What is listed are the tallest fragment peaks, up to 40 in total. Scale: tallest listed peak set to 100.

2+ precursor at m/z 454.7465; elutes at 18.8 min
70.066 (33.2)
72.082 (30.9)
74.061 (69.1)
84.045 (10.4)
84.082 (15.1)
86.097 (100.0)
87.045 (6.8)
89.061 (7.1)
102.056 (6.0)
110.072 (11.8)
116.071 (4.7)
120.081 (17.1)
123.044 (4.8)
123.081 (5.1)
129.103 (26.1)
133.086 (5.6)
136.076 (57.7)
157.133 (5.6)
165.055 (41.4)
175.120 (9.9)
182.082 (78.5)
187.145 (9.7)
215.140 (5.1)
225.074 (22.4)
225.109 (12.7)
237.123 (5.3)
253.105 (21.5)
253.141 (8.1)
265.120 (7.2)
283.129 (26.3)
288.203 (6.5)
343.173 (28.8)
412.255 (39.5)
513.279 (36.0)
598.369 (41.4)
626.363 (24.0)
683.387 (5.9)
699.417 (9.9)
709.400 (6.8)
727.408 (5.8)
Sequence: RADIGLTY
Probability: 95%
Could also be: none
Modified residues: none
Formula: C40H65N11O13
Calculated mass: 907.4763 Da
Error: +2.3 ppm
Backbone bonds with an ion: 4 of 7
From protein: Small ribosomal subunit protein uS13 (rpsM, A0A0K2G9N0)
Observed mass: 907.478 Da
Specificity: one end was not made by the enzyme
Order not shown by the fragments: R1-D3, I4-G5
Assignments:
70.066 (33.2) ?
72.082 (30.9) ?
74.061 (69.1) imm. T
84.045 (10.4) ?
84.082 (15.1) ?
86.097 (100.0) imm. L/I
87.045 (6.8) ?
89.061 (7.1) ?
102.056 (6.0) ?
110.072 (11.8) ?
116.071 (4.7) ?
120.081 (17.1) ?
123.044 (4.8) ?
123.081 (5.1) ?
129.103 (26.1) ?
133.086 (5.6) ?
136.076 (57.7) imm. Y
157.133 (5.6) ?
165.055 (41.4) ?
175.120 (9.9) ?
182.082 (78.5) y1
187.145 (9.7) internal LT-CO
215.140 (5.1) internal LT
225.074 (22.4) ?
225.109 (12.7) ?
237.123 (5.3) ?
253.105 (21.5) ?
253.141 (8.1) ?
265.120 (7.2) y2-H2O
283.129 (26.3) y2
288.203 (6.5) ?
343.173 (28.8) b3
412.255 (39.5) ?
513.279 (36.0) b5
598.369 (41.4) a6
626.363 (24.0) b6
683.387 (5.9) ?
699.417 (9.9) a7
709.400 (6.8) b7-H2O
727.408 (5.8) b7

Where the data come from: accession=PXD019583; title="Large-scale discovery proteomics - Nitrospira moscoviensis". The origin of the sample is Nitrospira moscoviensis. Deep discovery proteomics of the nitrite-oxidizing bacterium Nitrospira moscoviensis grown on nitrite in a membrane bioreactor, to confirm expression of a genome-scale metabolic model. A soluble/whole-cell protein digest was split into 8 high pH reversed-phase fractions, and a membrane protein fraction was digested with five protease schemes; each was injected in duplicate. Experimental condition: strain: M-1; genome: NZ_CP011801.1; material: cells; medium: NOB mineral salts medium with nitrite; setting: membrane bioreactor, steady state; extract: membrane protein fraction (DDM solubilised). Digested with trypsin. Run on Q Exactive.